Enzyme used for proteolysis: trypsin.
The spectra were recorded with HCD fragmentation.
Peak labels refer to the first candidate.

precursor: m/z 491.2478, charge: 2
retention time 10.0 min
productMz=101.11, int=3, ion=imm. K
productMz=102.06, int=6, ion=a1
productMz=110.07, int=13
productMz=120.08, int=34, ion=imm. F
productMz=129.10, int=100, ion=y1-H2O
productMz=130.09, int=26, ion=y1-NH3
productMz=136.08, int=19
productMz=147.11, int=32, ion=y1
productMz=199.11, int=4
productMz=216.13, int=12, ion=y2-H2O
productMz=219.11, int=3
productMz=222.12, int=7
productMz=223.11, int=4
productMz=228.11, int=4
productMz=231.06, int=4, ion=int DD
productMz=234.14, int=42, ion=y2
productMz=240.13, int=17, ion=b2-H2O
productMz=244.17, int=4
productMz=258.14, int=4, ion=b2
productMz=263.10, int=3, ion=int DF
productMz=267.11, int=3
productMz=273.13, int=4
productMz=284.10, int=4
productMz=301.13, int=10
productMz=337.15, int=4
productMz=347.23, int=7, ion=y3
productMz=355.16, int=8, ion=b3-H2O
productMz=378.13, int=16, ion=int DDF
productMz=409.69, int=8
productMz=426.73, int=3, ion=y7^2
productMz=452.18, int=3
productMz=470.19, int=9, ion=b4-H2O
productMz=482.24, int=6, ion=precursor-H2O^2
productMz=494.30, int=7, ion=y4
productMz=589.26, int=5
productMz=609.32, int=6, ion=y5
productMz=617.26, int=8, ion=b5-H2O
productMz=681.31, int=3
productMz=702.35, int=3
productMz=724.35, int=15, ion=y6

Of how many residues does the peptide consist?
Peptide length = 8 residues.

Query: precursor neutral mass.
Take the m/z, subtract 1.00728, multiply what remains by 2, and you get 980.481 Da.

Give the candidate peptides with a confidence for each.
EKDDFISK [99%]

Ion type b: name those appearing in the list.
b2.